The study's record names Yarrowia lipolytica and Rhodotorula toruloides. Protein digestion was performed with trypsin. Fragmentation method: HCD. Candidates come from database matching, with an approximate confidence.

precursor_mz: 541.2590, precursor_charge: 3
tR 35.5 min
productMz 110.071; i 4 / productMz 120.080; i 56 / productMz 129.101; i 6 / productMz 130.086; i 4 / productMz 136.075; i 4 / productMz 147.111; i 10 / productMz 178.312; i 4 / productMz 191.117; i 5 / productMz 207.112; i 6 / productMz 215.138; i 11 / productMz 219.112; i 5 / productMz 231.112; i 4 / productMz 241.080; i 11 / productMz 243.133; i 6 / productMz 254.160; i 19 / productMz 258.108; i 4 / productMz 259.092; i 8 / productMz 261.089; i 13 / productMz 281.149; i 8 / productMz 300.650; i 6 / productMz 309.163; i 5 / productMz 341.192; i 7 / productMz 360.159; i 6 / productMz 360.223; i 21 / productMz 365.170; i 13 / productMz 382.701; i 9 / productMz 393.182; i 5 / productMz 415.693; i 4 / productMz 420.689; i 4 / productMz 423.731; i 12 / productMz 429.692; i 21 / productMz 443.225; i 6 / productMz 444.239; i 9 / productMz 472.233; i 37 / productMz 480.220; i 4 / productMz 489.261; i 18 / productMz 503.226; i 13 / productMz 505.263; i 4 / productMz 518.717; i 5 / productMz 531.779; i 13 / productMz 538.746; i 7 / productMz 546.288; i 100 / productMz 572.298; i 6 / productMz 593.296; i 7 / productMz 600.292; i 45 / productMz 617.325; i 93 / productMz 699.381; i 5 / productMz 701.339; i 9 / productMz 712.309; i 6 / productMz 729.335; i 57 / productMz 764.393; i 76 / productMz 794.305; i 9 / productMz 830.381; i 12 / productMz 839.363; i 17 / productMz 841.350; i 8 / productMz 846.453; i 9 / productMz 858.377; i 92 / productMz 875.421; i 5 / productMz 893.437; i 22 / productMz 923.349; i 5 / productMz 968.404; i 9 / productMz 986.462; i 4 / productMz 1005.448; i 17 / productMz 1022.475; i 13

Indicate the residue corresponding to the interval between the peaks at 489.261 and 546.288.
Between the peaks lies a gap of 57.027, matching glycine (G), for which the residue mass is 57.021.

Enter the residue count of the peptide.
Length: 15 residues.

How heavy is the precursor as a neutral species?
1620.755 Da [(m/z − 1.00728) × 3].

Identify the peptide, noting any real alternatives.
RPSMQEEFAGEGGVK
Match confidence: 99%

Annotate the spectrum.
immonium F = 120.080, y1-H2O = 129.101, y1-NH3 = 130.086, y1 = 147.111, int(FA-CO) = 191.117, int(FA) = 219.112, int(EE-H2O) = 241.080, b2 = 254.160, int(QE) = 258.108, int(EE) = 259.092, b5++ = 300.650, y7++ = 309.163, b3 = 341.192, y4 = 360.223, b6++ = 365.170, y8++ = 382.701, b7-H2O++ = 420.689, b7++ = 429.692, a4 = 444.239, b4 = 472.233, y5 = 489.261, b8++ = 503.226, b9++ = 538.746, y6 = 546.288, a5 = 572.298, b5 = 600.292, y7 = 617.325, a6 = 701.339, b6-NH3 = 712.309, b6 = 729.335, y8 = 764.393, a7 = 830.381, b7-NH3 = 841.350, b7 = 858.377, y9-H2O = 875.421, y9 = 893.437, b8 = 1005.448, y10 = 1022.475